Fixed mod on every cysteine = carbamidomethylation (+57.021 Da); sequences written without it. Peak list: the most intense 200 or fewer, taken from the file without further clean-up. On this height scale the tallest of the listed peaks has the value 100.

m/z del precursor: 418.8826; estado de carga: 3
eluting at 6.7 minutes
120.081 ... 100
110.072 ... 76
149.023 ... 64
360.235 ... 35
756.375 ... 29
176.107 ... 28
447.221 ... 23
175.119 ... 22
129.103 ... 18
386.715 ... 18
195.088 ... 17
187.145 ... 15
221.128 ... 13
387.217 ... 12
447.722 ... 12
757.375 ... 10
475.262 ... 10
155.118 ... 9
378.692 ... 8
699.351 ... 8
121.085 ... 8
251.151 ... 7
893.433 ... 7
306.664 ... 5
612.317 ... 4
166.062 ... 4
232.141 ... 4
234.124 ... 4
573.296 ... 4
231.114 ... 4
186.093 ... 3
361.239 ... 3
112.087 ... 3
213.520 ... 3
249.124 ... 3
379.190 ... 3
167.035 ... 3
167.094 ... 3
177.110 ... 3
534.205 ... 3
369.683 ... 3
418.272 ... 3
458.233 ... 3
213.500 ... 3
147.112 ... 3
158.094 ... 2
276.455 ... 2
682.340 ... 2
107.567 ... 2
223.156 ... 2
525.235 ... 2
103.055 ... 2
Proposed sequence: FTIHGSHDKGR
Estimated confidence: high
Modifications: none | Monoisotopic mass: 1253.6265 Da | Precursor error: -0.4 ppm | Share of listed intensity explained: 67% | Precursor neutral mass: 1253.626 Da
Ions assigned: imm H 110.072 | imm R-NH3 112.087 | imm F 120.081 | imm F 13C 121.085 | y1-NH3 158.094 | int HG-CO 167.094 | y1 175.119 | int HG 195.088 | a2 221.128 | int IH-CO 223.156 | b2-H2O 231.114 | y2 232.141 | b2 249.124 | int IH 251.151 | y5^2 306.664 | y3 360.235 | y3 13C 361.239 | y7-H2O^2 369.683 | y7^2 378.692 | y7^2 13C 379.190 | y8^2 447.221 | y8^2 13C 447.722 | y4-NH3 458.233 | y4 475.262 | y5 612.317 | y6 699.351 | y7 756.375 | y7 13C 757.375 | y8 893.433

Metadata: This sample is of Hyphomicrobium sp. MC8b origin. Recorded for this sample: strain: MC8b; material: cells; medium: mineral minimal medium; time: exponential phase; genome: PRJEB40967. Protease for the digest: trypsin. Data acquired on Q Exactive HF.